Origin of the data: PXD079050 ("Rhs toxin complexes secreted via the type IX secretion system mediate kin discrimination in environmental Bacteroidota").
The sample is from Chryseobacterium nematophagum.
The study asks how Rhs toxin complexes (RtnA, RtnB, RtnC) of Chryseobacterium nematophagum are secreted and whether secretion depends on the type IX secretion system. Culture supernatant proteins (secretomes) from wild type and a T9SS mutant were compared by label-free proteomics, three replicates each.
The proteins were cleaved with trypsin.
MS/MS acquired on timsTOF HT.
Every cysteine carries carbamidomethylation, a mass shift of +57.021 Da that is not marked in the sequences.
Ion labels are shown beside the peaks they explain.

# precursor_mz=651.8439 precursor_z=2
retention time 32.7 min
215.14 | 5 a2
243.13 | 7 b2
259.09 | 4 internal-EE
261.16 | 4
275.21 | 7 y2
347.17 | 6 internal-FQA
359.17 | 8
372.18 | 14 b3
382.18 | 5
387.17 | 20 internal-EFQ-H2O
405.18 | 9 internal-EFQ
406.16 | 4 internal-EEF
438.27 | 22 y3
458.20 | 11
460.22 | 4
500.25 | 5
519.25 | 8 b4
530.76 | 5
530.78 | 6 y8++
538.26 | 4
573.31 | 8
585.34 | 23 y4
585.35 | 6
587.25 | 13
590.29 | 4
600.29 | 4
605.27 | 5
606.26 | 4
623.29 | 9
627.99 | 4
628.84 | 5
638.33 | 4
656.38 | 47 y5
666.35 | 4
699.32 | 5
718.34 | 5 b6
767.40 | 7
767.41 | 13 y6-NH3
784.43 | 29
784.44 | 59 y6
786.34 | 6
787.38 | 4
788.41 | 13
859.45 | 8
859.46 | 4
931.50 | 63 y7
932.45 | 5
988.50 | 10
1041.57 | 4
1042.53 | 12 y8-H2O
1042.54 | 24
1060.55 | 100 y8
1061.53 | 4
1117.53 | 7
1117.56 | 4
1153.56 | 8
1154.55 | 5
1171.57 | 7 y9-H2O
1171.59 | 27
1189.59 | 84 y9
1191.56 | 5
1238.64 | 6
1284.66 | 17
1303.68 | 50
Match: LEEFQAFYKK
Probability: 99%
Not ruled out: none
Elemental formula: C63H91N13O17; Calculated mass: 1301.6656 Da; Precursor mass error: +5.9 ppm; Share of listed intensity explained: 59%; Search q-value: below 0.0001; Stretches of unproven order: none